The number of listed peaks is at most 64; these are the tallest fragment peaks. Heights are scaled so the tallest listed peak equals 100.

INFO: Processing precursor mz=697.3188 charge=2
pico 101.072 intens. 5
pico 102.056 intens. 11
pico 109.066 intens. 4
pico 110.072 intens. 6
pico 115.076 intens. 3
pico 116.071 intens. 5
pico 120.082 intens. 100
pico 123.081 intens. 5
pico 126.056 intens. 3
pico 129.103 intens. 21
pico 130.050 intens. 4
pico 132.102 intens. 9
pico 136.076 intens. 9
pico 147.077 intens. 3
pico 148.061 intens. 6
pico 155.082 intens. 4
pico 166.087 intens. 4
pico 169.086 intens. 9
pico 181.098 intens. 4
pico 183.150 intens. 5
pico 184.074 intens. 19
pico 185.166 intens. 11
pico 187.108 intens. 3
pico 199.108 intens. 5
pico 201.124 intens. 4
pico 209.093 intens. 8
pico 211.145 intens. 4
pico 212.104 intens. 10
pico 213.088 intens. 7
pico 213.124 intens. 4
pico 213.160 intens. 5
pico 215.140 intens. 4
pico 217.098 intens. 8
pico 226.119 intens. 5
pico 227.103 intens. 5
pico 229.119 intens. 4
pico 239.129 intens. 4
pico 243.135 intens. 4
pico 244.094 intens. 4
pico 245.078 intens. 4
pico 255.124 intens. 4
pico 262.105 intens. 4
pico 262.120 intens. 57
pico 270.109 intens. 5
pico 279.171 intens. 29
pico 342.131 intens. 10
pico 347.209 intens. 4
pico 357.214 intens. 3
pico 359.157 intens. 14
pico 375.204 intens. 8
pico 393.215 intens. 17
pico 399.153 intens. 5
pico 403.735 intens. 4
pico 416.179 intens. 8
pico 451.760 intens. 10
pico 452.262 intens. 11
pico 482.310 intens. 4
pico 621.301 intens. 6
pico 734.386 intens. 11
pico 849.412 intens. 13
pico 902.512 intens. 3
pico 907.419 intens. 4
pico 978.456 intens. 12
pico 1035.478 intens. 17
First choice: RESTFLDEGPNE (confidence 0.99)
Elemental formula: C58H88N16O24; Mass error: +5.2 ppm; Backbone bonds with an ion: 7 of 11; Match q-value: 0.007; Observed mass: 1392.623 Da; Order not shown by the fragments: R1-F5
Peak assignments:
pico 101.072 intens. 5 <?>
pico 102.056 intens. 11 <imm E>
pico 109.066 intens. 4 <?>
pico 110.072 intens. 6 <?>
pico 115.076 intens. 3 <?>
pico 116.071 intens. 5 <?>
pico 120.082 intens. 100 <imm F>
pico 123.081 intens. 5 <?>
pico 126.056 intens. 3 <?>
pico 129.103 intens. 21 <?>
pico 130.050 intens. 4 <y1-H2O>
pico 132.102 intens. 9 <?>
pico 136.076 intens. 9 <?>
pico 147.077 intens. 3 <?>
pico 148.061 intens. 6 <y1>
pico 155.082 intens. 4 <?>
pico 166.087 intens. 4 <?>
pico 169.086 intens. 9 <?>
pico 181.098 intens. 4 <?>
pico 183.150 intens. 5 <?>
pico 184.074 intens. 19 <?>
pico 185.166 intens. 11 <?>
pico 187.108 intens. 3 <?>
pico 199.108 intens. 5 <?>
pico 201.124 intens. 4 <?>
pico 209.093 intens. 8 <?>
pico 211.145 intens. 4 <?>
pico 212.104 intens. 10 <?>
pico 213.088 intens. 7 <?>
pico 213.124 intens. 4 <?>
pico 213.160 intens. 5 <?>
pico 215.140 intens. 4 <?>
pico 217.098 intens. 8 <?>
pico 226.119 intens. 5 <?>
pico 227.103 intens. 5 <?>
pico 229.119 intens. 4 <?>
pico 239.129 intens. 4 <?>
pico 243.135 intens. 4 <?>
pico 244.094 intens. 4 <y2-H2O>
pico 245.078 intens. 4 <y2-NH3>
pico 255.124 intens. 4 <?>
pico 262.105 intens. 4 <y2>
pico 262.120 intens. 57 <?>
pico 270.109 intens. 5 <?>
pico 279.171 intens. 29 <?>
pico 342.131 intens. 10 <y3-NH3>
pico 347.209 intens. 4 <?>
pico 357.214 intens. 3 <?>
pico 359.157 intens. 14 <y3>
pico 375.204 intens. 8 <?>
pico 393.215 intens. 17 <?>
pico 399.153 intens. 5 <y4-NH3>
pico 403.735 intens. 4 <?>
pico 416.179 intens. 8 <y4>
pico 451.760 intens. 10 <?>
pico 452.262 intens. 11 <?>
pico 482.310 intens. 4 <?>
pico 621.301 intens. 6 <b5>
pico 734.386 intens. 11 <b6>
pico 849.412 intens. 13 <b7>
pico 902.512 intens. 3 <?>
pico 907.419 intens. 4 <?>
pico 978.456 intens. 12 <b8>
pico 1035.478 intens. 17 <b9>

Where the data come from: organism=Mus musculus. The sample: material: brain; strain: C57BL/KS; genotype: Lepr db/+; health: lean control; time: age 15 weeks. Enzyme field: none; sample not digested. The fragments were produced by HCD.